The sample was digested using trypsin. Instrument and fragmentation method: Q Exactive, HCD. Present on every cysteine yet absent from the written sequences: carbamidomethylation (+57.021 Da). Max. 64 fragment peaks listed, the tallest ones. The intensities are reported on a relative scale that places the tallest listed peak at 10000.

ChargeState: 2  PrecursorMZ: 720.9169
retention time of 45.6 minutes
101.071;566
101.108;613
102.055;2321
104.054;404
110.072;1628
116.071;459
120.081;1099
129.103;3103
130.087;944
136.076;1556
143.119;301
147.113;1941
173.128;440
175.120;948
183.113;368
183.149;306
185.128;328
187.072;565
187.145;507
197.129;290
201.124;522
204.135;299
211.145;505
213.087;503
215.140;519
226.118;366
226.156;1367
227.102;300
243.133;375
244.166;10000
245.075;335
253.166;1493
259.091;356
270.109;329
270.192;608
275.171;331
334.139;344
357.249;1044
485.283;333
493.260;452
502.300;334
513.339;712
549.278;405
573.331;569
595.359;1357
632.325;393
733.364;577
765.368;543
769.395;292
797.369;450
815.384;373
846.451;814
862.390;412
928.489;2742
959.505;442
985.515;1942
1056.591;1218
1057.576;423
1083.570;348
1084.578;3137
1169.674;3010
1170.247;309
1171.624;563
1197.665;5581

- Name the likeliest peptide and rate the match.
  IRPLDFADGVLPK 99%

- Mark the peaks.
  101.108 imm. K; 120.081 imm. F; 129.103 y1-H2O; 130.087 y1-NH3; 147.113 y1; 183.149 int. PL-CO; 187.072 int. AD; 211.145 int. PL; 226.156 y2-H2O; 244.166 y2; 253.166 b2-NH3; 270.192 b2; 334.139 int. DFA; 357.249 y3; 493.260 b9++; 513.339 y5; 595.359 b5; 928.489 b8; 985.515 b9; 1056.591 a10; 1084.578 b10; 1169.674 a11; 1197.665 b11

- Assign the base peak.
  The annotation at m/z 244.166 is y2, which stands for the last 2 residues (PK), charge 1+.

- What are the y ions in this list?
  y1, y2, y3 and y5.